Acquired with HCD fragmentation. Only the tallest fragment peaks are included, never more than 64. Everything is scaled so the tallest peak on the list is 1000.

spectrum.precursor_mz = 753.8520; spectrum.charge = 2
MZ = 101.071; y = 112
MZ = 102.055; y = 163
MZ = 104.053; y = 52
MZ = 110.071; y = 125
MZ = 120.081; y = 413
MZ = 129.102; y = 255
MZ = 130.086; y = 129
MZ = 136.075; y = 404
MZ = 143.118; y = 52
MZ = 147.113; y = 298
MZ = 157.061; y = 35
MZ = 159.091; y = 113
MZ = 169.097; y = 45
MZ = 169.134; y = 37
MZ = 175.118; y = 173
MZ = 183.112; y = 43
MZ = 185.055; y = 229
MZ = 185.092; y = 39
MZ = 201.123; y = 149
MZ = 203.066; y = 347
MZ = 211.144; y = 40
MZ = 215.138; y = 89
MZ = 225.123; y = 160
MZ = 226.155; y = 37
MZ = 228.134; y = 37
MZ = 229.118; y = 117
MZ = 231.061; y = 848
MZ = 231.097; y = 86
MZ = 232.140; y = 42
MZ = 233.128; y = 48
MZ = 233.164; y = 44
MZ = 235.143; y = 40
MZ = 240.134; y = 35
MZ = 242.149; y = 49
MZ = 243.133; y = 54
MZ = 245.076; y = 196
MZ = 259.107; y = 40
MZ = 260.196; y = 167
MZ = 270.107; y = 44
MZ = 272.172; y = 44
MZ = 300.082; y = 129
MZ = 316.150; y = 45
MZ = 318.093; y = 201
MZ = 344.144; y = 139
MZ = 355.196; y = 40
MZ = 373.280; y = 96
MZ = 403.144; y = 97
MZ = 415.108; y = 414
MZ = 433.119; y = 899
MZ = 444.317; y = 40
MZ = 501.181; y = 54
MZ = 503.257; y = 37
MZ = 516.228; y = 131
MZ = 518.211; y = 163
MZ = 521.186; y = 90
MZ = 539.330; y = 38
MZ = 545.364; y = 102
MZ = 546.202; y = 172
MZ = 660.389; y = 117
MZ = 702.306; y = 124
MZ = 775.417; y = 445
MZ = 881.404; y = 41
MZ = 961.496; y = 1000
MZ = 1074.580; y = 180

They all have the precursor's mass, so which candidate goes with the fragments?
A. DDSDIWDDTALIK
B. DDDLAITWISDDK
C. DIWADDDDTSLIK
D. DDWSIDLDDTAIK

Chosen: A (DDSDIWDDTALIK). b and y ions matched in the spectrum: 13 for A, 2 for B, 4 for C and 4 for D.

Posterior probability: 99%
Peak annotations: 147.113 is y1, 260.196 is y2, 373.280 is y3, 444.317 is y4, 545.364 is y5, 660.389 is y6, 775.417 is y7, 961.496 is y8, 1074.580 is y9, 231.061 is b2, 318.093 is b3, 433.119 is b4, 546.202 is b5, 129.102 is y1-H2O, 130.086 is y1-NH3, 300.082 is b3-H2O, 415.108 is b4-H2O, 203.066 is a2, 518.211 is a5, 201.123 is internal DI-CO, 229.118 is internal DI, 316.150 is internal SDI, 403.144 is internal DDTA, 159.091 is Imm-W